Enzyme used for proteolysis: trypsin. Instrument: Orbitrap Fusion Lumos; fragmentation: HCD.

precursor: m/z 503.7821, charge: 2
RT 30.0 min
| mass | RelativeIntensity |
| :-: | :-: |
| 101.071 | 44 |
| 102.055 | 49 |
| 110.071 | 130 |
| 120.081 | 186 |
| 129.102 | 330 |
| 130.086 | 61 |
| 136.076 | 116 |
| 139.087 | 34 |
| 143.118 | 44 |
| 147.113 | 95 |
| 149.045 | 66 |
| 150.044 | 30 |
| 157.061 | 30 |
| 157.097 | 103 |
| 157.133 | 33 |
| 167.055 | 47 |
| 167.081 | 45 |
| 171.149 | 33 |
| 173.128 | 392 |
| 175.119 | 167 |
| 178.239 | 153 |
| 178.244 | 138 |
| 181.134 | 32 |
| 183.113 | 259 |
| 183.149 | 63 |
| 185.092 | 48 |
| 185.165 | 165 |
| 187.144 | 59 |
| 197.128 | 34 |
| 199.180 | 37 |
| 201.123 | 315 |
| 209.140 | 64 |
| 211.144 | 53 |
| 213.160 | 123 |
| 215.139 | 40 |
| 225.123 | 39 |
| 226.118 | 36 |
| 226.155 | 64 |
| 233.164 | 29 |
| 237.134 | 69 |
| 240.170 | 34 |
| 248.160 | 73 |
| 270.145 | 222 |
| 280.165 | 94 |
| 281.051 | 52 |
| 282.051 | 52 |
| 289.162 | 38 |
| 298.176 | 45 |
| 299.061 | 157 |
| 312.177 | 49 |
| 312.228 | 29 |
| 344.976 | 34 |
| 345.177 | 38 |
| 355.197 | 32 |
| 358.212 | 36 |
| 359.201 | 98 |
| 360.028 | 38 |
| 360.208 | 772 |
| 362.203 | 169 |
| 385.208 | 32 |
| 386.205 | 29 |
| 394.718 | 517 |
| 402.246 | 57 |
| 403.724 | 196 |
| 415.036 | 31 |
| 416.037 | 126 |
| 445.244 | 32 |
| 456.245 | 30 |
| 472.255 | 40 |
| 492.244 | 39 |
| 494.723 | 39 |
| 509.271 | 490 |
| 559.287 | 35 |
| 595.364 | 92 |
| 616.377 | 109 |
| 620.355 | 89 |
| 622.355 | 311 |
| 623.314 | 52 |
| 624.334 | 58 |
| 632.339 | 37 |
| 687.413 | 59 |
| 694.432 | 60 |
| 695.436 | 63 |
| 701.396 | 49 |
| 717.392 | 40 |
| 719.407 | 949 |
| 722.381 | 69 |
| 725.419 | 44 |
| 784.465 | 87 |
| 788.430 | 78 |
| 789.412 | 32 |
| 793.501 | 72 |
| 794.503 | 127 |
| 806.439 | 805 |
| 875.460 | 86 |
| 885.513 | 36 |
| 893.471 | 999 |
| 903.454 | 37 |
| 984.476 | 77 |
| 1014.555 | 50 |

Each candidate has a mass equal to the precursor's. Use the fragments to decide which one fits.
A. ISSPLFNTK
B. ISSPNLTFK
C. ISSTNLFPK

Candidate A, ISSPLFNTK.

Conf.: confident
Assigned peaks: {"y8": 893.47, "y6": 719.41, "y7": 806.44, "y6^2": 360.21, "y7-H2O^2": 394.72, "y4": 509.27, "a2": 173.13, "y1-H2O": 129.10, "b2": 201.12, "y5": 622.36, "b2-H2O": 183.11, "b3-H2O": 270.15, "y7^2": 403.72, "imm. F": 120.08, "y3": 362.20, "y1": 147.11, "internal SPL-H2O": 280.17, "y8-H2O": 875.46, "y7-H2O": 788.43, "y2": 248.16, "internal PL-CO": 183.15, "y1-NH3": 130.09, "internal PL": 211.14, "y6-H2O": 701.40, "internal SP": 185.09, "internal SPL": 298.18, "internal SP-H2O": 167.08, "internal PLFN": 472.26, "y4-NH3": 492.24, "y3-NH3": 345.18, "internal PLF": 358.21, "b4": 385.21, "y7-NH3": 789.41, "internal SPLF": 445.24}
Probably mixed in: VGIPKETPALTINR [z=3] - b2 157.10, y1 175.12, y2 289.16, y3 402.25, y5 616.38, y6 687.41, b7 725.42, y7 784.47, y8 885.51, y9 1014.56